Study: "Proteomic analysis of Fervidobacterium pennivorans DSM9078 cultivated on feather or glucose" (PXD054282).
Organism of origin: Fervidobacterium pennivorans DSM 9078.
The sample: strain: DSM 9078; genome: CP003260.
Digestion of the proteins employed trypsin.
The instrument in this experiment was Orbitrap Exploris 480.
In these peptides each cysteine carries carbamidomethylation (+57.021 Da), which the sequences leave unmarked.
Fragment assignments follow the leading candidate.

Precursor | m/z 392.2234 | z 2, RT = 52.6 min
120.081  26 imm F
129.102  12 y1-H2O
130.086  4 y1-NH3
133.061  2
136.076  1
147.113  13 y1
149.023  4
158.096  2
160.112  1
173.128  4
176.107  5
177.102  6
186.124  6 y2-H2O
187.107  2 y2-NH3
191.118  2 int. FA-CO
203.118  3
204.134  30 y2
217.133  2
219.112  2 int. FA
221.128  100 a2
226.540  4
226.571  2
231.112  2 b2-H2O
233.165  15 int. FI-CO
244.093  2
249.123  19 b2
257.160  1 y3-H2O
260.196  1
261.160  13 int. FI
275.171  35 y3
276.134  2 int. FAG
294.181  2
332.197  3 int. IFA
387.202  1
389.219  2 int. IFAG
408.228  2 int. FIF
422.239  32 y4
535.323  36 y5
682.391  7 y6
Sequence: TFIFAGK - 99%
PTMs: none
Formula: C39H58N8O9
Calculated monoisotopic mass: 782.4327 Da
Mass error: -0.5 ppm
Intensity explained: 90%
Cleavages seen: 6 of 6
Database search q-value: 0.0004
Measured neutral mass: 782.432 Da